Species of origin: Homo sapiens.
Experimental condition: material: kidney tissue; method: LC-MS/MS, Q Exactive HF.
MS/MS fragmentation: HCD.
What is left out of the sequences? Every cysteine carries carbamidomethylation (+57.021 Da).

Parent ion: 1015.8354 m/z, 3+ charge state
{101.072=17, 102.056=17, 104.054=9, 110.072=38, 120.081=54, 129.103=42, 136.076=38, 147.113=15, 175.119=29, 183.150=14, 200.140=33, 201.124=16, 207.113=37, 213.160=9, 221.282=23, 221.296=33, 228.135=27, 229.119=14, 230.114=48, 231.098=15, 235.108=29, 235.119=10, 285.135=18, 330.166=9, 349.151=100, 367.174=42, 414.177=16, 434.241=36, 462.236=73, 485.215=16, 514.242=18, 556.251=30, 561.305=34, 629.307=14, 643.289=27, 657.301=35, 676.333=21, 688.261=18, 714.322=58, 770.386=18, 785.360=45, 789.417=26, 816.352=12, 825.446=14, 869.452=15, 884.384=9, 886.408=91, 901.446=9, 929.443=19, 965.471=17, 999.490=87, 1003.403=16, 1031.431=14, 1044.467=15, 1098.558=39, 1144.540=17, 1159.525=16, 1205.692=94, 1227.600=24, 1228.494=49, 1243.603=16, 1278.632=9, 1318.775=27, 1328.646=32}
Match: SFNIVDIKPANM(+15.99)EELTEVITAAEFHPN [high]
Modifications: oxidation on M12 | Chemical formula: C135H209N33O45S | Precursor error: +1.4 ppm | Share of listed intensity explained: 65% | Source protein: Serine/threonine-protein phosphatase 2A 55 kDa regulatory subunit B alpha isoform (PPP2R2A, P63151) | Protein positions: 211-237 | Taxon: Homo sapiens | Neutral mass: 3044.484 Da | Order taken from the database: S1-F2, K8-L15, P26-N27
Interpreted peaks: b(3) = 349.151, y(8) = 886.408, y(9) = 999.490, b(4) = 462.236, y(6) = 714.322, Imm-F = 120.081, y(2) = 230.114, y(7) = 785.360, y(3) = 367.174, y(10) = 1098.558, Imm-H = 110.072, a(2) = 207.113, a(4) = 434.241, b(5) = 561.305, internal NI-CO = 200.140, y(12) = 1328.646, b(2) = 235.108, y(5) = 643.289, internal NI = 228.135, b(7) = 789.417, y(11) = 1227.600, b(6) = 676.333, y(4) = 514.242, internal FH = 285.135, internal PANM(+15.99)EE = 688.261, b(17)-H2O²⁺ = 965.471, Imm-E = 102.056, internal EFH = 414.177, internal DI-CO = 201.124, internal AEFH = 485.215, internal TE = 231.098, internal DI = 229.119, internal HP = 235.119, Imm-M = 104.054, b(16)-NH3²⁺ = 901.446, internal TEV = 330.166, internal IV = 213.160